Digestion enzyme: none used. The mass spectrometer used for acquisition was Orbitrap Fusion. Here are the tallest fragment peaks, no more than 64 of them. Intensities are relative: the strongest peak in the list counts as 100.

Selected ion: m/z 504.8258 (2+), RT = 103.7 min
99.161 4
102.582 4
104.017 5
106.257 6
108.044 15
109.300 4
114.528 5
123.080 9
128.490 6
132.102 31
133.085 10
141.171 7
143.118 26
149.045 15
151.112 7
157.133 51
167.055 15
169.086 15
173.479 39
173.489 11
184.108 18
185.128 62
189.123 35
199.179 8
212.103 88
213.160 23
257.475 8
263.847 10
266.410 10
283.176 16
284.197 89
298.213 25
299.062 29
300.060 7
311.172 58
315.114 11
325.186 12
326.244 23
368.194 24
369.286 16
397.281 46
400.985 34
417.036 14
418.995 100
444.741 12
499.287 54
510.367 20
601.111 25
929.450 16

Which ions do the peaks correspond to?
y1+ (132.10); y2+ (189.12); y5+ (499.29); b2+ (185.13); b3+ (284.20); b4+ (397.28); b5+ (510.37); a2+ (157.13); a4+ (369.29); internal PNV (311.17); internal LPN (325.19); internal LVL (326.24); internal PNVG (368.19)

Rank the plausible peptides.
ALVLLPNVGL (confident, 99%)

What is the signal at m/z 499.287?
The m/z 499.287 peak is y5+, meaning the last 5 residues (PNVGL), charge 1+.

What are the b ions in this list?
b2, b3, b4 and b5.

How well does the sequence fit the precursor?
With a calculated m/z of 504.8262, the error comes to -0.9 ppm.